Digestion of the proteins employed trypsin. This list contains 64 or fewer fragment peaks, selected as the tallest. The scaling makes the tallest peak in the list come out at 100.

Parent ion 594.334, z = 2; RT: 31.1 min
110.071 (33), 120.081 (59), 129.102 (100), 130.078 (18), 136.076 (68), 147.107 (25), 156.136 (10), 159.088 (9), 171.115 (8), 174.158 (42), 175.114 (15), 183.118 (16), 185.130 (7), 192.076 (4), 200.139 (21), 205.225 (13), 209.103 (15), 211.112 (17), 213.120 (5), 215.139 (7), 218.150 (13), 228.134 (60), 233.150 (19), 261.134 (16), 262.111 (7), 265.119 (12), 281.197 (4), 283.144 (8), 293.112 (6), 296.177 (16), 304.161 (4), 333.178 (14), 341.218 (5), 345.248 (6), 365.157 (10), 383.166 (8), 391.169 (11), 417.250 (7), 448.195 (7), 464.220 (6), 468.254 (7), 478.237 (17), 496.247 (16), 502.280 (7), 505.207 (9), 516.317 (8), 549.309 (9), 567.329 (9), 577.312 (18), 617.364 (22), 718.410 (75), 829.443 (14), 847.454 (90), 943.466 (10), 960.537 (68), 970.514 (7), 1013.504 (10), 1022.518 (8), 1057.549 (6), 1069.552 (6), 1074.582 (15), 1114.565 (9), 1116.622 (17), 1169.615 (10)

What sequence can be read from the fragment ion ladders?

Given a precursor m/z of 594.334 and a charge of 2+, the neutral mass equals 1186.653 Da.

In the y series, reading runs from the C-terminus and begins at water plus a proton (19.018):
y2 304.161: +285.143 = a gap that may be E + R, or V + W (this step gives no order)
y3 417.250: +113.089 = L/I
y4 516.317: +99.067 = V
y5 617.364: +101.047 = T
y6 718.410: +101.046 = T
y7 847.454: +129.044 = E
y8 960.537: +113.083 = L/I
y9 1074.582: +114.045 = N
Gap from the last y ion to MH+: 113.08 = L/I

b ladder, read from the N-terminal end, beginning with a proton (1.007):
b2 228.134: +227.127 = a gap that may be A + R, or L/I + N, or Q + V (this step gives no order)
b3 341.218: +113.084 = L/I

From these steps alone: LNLETTVL[gap 285.143]. L is written for L/I.

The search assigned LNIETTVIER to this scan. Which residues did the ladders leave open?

285.143: ER, 285.144 by calculation
Calculated mass 1186.656 Da; observed 1186.653 Da.

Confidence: 99%
Fragment annotation: 304.16 is y2 | 417.25 is y3 | 516.32 is y4 | 617.36 is y5 | 718.41 is y6 | 847.45 is y7 | 960.54 is y8 | 1074.58 is y9 | 228.13 is b2 | 341.22 is b3 | 829.44 is y7-H2O | 1057.55 is y9-NH3 | 200.14 is a2